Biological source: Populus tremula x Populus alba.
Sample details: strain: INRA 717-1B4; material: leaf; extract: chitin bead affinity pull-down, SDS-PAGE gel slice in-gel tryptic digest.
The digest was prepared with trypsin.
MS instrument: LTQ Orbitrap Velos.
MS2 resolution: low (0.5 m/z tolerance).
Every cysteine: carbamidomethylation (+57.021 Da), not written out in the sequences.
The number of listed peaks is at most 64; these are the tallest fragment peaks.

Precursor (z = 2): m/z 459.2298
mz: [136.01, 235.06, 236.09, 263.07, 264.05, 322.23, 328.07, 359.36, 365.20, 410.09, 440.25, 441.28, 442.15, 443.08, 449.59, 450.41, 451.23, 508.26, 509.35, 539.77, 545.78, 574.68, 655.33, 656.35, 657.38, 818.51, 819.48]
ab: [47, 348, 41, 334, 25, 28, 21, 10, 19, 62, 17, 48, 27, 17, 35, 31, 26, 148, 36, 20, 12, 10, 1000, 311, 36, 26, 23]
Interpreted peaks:
mz,ion
322.23,y2+ +FR
451.23,y3+ +E
508.26,y4+ +G
655.33,y5+ +F
818.51,y6+ +Y
263.07,b2+ +VY
235.06,a2+
136.01,imm(Y)
509.35,y4+ M+1
656.35,y5+ M+1
Best match: VYFGEFR
Confidence: 0.99
PTMs: none
Calculated mass: 916.4443 Da
Precursor error: +0.8 ppm
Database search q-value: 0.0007
Precursor neutral mass: 916.445 Da
Order not shown by the fragments: F6-R7